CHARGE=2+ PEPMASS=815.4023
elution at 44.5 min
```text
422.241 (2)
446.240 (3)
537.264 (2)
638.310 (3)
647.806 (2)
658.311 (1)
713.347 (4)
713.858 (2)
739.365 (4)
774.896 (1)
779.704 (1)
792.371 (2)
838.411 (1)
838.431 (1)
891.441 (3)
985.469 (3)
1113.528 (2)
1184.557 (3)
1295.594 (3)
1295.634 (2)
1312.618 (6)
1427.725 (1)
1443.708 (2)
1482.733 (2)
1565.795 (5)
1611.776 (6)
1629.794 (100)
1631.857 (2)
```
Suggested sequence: FGIQAQM[+15.9949]VTTDFQK
Conf.: 99%
Error: +2.0 ppm; Share of listed intensity explained: 86%; Bonds covered: 11 of 13; Protein match: Proteasome subunit beta type-3 (PSMB3, P33672); Observed mass: 1628.790 Da
Fragment assignments:
```text
422.241 (2) <y3>
446.240 (3) <b4>
537.264 (2) <y4>
638.310 (3) <y5>
647.806 (2) <y11-H2O++>
658.311 (1) <unassigned>
713.347 (4) <y12++>
713.858 (2) <unassigned>
739.365 (4) <y6>
774.896 (1) <unassigned>
779.704 (1) <unassigned>
792.371 (2) <b7>
838.411 (1) <unassigned>
838.431 (1) <y7>
891.441 (3) <b8>
985.469 (3) <y8>
1113.528 (2) <y9>
1184.557 (3) <y10>
1295.594 (3) <y11-NH3>
1295.634 (2) <unassigned>
1312.618 (6) <y11>
1427.725 (1) <unassigned>
1443.708 (2) <unassigned>
1482.733 (2) <y13>
1565.795 (5) <unassigned>
1611.776 (6) <unassigned>
1629.794 (100) <precursor>
1631.857 (2) <unassigned>
```

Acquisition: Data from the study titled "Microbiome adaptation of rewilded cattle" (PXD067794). This one is from Bos taurus. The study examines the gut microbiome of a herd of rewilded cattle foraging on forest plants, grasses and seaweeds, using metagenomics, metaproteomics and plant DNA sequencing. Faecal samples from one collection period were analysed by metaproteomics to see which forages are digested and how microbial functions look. Recorded for this sample: material: feces; setting: rewilded free-ranging herd, forest and coastal foraging; extract: microbial cell protein, in-gel tryptic digest. The sample was digested using trypsin. The mass spectrometer was timsTOF Pro.